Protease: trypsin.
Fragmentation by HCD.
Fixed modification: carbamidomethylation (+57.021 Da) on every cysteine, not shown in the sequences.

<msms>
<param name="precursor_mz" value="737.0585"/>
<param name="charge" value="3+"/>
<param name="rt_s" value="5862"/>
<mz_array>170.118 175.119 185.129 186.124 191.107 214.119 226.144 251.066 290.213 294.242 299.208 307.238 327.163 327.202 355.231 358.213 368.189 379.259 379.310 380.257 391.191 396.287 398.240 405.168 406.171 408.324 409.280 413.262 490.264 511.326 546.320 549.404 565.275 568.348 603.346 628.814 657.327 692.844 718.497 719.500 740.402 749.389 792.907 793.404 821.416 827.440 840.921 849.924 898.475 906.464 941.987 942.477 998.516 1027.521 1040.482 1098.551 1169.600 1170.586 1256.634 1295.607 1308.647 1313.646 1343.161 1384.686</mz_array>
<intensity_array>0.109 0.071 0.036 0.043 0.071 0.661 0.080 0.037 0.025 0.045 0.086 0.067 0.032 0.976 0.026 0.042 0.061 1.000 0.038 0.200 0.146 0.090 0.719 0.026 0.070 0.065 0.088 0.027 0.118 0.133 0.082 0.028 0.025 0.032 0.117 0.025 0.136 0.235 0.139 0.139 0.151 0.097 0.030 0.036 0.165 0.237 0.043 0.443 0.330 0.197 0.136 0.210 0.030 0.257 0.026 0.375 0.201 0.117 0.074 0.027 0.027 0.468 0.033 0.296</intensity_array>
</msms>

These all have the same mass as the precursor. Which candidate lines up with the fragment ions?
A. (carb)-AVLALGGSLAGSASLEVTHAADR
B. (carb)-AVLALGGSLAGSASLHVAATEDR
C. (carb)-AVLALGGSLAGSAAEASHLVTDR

Candidate C: (carb)-AVLALGGSLAGSAAEASHLVTDR. Number of matched b and y ions: 21 for A, 21 for B and 28 for C.

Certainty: confident, 99%
What each peak is:
175.119: y1
391.191: y3
490.264: y4
603.346: y5
740.402: y6
827.440: y7
898.475: y8
1027.521: y9
1098.551: y10
1169.600: y11
1256.634: y12
628.814: y12++
1313.646: y13
657.327: y13++
1384.686: y14
692.844: y14++
749.389: y15++
792.907: y16++
821.416: y17++
849.924: y18++
906.464: y19++
941.987: y20++
998.516: y21++
214.119: b2
327.202: b3
398.240: b4
511.326: b5
568.348: b6
840.921: y18-H2O++
186.124: a2
299.208: a3
185.129: internal LA
793.404: y16++ iso1